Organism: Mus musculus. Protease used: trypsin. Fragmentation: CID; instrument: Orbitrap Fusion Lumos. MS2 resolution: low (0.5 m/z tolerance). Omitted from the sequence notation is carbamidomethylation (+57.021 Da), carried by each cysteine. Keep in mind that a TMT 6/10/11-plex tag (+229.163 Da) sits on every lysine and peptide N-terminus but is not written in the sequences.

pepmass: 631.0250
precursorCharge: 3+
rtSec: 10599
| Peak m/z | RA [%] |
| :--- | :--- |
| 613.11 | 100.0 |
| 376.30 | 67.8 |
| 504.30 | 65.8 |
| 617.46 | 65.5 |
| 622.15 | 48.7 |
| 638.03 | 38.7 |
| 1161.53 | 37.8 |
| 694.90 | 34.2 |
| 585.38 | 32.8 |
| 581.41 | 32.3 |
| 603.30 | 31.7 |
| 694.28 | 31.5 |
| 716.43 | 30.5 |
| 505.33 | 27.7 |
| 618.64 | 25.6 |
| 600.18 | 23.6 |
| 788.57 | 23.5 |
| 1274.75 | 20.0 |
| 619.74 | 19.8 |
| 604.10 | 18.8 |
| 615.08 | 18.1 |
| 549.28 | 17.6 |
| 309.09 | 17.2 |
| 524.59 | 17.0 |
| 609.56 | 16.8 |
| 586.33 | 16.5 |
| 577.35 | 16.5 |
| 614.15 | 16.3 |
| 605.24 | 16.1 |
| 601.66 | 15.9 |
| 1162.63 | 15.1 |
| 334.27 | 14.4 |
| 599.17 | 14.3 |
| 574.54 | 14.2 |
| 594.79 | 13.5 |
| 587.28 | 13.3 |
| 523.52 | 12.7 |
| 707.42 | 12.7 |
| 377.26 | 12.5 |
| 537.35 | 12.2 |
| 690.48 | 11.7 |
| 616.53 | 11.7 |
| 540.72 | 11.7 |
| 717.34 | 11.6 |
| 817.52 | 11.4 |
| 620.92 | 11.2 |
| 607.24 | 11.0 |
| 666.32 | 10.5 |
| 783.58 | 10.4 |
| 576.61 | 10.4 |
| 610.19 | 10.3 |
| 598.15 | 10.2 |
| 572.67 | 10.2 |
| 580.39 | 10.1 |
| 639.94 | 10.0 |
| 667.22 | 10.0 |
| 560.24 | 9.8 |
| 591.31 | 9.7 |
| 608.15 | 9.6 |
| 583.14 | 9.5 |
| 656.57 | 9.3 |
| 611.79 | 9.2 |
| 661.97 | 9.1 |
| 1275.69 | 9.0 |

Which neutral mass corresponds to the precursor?
Computed: 1890.053 Da. Method: (m/z − 1.00728) × 3.

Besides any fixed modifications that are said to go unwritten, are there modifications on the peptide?
Nope.

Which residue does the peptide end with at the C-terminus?
Lysine, i.e. K.

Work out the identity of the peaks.
376.30 y1, 377.26 y1 isotope, 504.30 y2, 505.33 y2 isotope, 581.41 b8++, 585.38 b3, 586.33 b3 isotope, 617.46 y3, 618.64 y3 isotope, 638.03 b9++, 694.28 b10++, 716.43 b4, 717.34 b4 isotope, 817.52 b5, 1161.53 b8, 1162.63 b8 isotope, 1274.75 b9, 1275.69 b9 isotope

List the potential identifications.
1) ELIMTNDDILQK (confidence 0.99)

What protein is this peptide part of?
Armadillo repeat-containing protein 8 (Armc8, Q9DBR3), residues 591 to 602.

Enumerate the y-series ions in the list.
y1, y2 and y3.

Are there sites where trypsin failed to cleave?
Missed sites: 0.